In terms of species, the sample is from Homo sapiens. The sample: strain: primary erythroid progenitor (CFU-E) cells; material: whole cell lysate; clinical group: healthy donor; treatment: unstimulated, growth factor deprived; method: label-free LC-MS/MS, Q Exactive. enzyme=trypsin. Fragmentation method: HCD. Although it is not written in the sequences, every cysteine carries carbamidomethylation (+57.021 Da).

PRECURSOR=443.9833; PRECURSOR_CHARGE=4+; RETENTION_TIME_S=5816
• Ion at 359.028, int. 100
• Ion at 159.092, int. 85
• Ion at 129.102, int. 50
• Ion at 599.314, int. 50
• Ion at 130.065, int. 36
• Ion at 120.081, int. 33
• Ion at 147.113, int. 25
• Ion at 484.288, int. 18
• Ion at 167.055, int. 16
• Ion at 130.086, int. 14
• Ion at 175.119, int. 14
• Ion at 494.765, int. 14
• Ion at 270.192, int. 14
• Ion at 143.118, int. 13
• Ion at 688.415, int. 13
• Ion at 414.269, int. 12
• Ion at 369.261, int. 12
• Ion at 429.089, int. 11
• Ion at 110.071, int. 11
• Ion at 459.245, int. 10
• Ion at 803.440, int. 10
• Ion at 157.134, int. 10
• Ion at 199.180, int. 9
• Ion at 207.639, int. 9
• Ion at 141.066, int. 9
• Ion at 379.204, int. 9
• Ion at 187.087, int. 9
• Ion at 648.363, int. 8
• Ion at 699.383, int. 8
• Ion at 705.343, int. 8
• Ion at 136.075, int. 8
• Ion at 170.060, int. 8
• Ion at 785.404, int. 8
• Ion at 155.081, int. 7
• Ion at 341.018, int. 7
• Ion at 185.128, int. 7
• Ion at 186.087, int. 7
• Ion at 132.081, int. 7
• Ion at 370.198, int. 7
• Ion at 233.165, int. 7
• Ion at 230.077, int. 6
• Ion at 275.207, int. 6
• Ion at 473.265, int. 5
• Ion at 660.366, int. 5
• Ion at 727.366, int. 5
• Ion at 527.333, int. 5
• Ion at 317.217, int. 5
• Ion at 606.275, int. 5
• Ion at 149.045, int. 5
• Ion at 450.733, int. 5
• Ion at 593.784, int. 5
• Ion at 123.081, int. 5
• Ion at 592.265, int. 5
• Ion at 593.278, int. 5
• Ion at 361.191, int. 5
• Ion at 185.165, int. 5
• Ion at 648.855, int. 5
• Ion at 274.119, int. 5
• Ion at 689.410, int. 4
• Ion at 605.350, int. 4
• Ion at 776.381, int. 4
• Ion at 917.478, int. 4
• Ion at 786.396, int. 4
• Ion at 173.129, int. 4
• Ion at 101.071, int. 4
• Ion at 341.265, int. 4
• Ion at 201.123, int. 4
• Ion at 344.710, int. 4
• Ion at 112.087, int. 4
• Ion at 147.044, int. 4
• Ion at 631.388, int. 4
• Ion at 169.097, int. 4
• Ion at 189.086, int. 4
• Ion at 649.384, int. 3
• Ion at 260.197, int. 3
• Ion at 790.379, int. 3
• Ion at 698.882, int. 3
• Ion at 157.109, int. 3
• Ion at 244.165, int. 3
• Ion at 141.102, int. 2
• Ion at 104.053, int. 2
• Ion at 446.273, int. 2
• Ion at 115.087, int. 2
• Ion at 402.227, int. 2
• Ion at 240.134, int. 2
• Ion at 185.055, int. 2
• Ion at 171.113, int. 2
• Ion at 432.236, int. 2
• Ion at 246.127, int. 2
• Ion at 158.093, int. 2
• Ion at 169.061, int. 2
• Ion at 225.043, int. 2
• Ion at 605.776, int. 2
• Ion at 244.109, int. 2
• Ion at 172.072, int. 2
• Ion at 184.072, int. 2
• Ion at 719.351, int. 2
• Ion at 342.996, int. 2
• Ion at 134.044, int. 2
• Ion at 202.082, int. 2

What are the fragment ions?
112.09	immonium R-NH3
129.10	y1-H2O
130.09	y1-NH3
147.11	y1
159.09	immonium W
270.19	b2
275.21	y2
341.27	a3
344.71	y6²⁺
369.26	b3
402.23	y7²⁺
450.73	y8-NH3²⁺
459.25	y8²⁺
484.29	b4
494.77	y9²⁺
599.31	b5
631.39	y5
688.42	y6
803.44	y7
917.48	y8

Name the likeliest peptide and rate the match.
RIVDDWANDGWGLKK
Certainty: very strong